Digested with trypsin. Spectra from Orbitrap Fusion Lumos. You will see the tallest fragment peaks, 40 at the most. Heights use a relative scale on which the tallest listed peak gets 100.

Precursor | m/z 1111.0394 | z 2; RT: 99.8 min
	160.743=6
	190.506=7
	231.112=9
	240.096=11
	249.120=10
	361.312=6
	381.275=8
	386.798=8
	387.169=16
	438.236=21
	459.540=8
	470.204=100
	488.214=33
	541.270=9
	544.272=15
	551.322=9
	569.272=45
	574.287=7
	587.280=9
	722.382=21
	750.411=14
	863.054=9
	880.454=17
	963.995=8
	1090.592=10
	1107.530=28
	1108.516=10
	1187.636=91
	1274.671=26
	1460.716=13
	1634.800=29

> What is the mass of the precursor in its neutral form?
A neutral mass of 2220.064 Da follows from (m/z − 1.00728) × 2.

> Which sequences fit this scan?
[-17.0265]-QQFTVSSGESPPLSAGNIYQK - 99%

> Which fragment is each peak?
240.096 b2, 387.169 b3, 438.236 y3, 470.204 b4-H2O, 488.214 b4, 551.322 y4, 569.272 b5-H2O, 587.280 b5, 722.382 y6, 880.454 y8, 1090.592 y10, 1187.636 y11, 1274.671 y12, 1460.716 y14, 1634.800 y16

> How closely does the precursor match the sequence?
Error -2.5 ppm vs. calculated m/z 1111.0422.

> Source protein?
WD repeat-containing protein 81 (WDR81, Q562E7), residues 1263 to 1283.

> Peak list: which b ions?
b2, b3, b4 and b5.